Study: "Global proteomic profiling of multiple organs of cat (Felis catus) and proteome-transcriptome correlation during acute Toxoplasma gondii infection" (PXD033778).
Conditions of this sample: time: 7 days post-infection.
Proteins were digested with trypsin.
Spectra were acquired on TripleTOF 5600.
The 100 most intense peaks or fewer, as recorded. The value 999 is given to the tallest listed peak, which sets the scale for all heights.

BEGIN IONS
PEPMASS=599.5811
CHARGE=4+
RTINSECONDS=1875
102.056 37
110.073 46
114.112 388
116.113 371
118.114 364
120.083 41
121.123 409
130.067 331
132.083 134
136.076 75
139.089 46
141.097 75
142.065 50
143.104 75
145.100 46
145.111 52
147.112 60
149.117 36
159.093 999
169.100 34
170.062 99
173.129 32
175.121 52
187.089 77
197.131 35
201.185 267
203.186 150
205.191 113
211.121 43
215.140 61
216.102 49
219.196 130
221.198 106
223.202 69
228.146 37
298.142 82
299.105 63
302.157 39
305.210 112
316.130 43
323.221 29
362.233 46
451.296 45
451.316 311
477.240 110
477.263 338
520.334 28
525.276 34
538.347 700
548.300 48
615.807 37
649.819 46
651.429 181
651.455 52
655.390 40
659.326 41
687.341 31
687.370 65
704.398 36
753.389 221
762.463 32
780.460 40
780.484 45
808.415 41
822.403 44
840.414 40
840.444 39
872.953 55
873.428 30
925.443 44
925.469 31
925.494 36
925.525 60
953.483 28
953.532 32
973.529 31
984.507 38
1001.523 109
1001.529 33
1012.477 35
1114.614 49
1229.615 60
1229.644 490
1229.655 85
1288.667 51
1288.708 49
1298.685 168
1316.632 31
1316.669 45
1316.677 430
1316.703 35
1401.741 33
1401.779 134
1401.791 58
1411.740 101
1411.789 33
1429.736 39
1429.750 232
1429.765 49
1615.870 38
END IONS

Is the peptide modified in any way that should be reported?
Yes, the peptide is modified: an iTRAQ 8-plex tag on the N-terminus and an iTRAQ 8-plex tag on K16.

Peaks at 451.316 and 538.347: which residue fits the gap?
The residue matching the gap of 87.031 is serine (S), residue mass 87.032.

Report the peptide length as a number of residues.
It contains 16 residues.

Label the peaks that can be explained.
451.316 y1 +K(+304.21), 538.347 y2 +S, 651.429 y3 +I, 780.484 y4 +E, 362.233 b1 +(+304.21)-G, 477.263 b2 +D, 548.300 b3 +A, 704.398 b4 +R, 1001.529 b7 +PAE, 1114.614 b8 +I, 1229.644 b9 +D, 1316.677 b10 +S, 1429.765 b11 +L, 1615.870 b12 +W, 808.415 b12^2, 872.953 b13^2 +E, 520.334 y2-H2O, 762.463 y4-H2O, 687.370 b4-NH3, 984.507 b7-NH3, 1298.685 b10-H2O, 1411.740 b11-H2O, 228.146 internal-AR, 298.142 internal-PAE, 316.130 internal-WE, 102.056 imm. E, 159.093 imm. W, 305.210 cleaved tag, 114.112 reporter ion, 116.113 reporter ion, 118.114 reporter ion, 121.123 reporter ion

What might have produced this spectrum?
(+304.21)-GDARPAEIDSLWEISK(+304.21)
Confidence: 99%
Other candidates: none in contention

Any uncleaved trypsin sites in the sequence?
Zero missed sites.

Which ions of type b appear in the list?
b1, b2, b3, b4, b7, b8, b9, b10, b11, b12 and b13.

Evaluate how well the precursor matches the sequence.
The error is -2.1 ppm, given a calculated m/z of 599.5824.